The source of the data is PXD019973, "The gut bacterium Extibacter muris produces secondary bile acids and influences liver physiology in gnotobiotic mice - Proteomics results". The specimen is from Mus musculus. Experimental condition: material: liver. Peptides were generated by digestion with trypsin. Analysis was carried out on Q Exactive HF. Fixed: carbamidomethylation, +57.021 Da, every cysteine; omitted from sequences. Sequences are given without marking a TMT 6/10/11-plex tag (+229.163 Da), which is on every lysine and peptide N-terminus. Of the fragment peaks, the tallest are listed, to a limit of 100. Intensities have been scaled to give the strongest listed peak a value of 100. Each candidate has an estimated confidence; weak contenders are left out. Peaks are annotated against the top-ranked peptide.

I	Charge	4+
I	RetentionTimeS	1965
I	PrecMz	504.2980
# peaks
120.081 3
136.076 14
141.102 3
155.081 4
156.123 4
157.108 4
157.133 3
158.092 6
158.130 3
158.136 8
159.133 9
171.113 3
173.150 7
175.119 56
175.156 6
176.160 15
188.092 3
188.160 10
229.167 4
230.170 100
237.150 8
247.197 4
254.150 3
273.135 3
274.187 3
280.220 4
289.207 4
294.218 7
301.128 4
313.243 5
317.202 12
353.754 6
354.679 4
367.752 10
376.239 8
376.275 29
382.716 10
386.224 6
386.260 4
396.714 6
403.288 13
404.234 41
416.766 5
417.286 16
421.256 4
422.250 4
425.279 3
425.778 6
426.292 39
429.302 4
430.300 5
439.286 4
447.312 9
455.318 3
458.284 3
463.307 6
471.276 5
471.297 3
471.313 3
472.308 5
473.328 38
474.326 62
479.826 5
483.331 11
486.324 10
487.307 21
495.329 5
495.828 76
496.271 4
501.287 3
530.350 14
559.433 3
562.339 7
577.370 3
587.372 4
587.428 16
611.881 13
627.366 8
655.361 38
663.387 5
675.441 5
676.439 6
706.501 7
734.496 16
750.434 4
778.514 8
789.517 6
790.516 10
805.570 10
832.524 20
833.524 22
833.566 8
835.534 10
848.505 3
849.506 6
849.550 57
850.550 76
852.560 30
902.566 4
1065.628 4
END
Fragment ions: 376.275 is y1, 473.328 is y2, 479.826 is y4++, 530.350 is y5++, 611.881 is y6++, 317.202 is b1, 404.234 is b2, 501.287 is b3, 655.361 is b5, 396.714 is b6++, 455.318 is y2-H2O, 471.313 is y4-NH3++, 386.224 is b2-H2O, 289.207 is a1, 376.239 is a2, 627.366 is a5, 136.076 is imm Y, 230.170 is tag ion
Rank 1: SSPPGHYTQKPK (high)
Chemical formula: C83[13C]12H151N20[15N]3O24; Precursor mass error: +0.6 ppm; Matched intensity: 28%; Protein match: OCIA domain-containing protein 1 (Ociad1, Q9CRD0); Protein positions: 122-133; Organism: Mus musculus; Precursor neutral mass: 2013.163 Da; Order not fixed by the main ion series: P4-G5, Q9-K10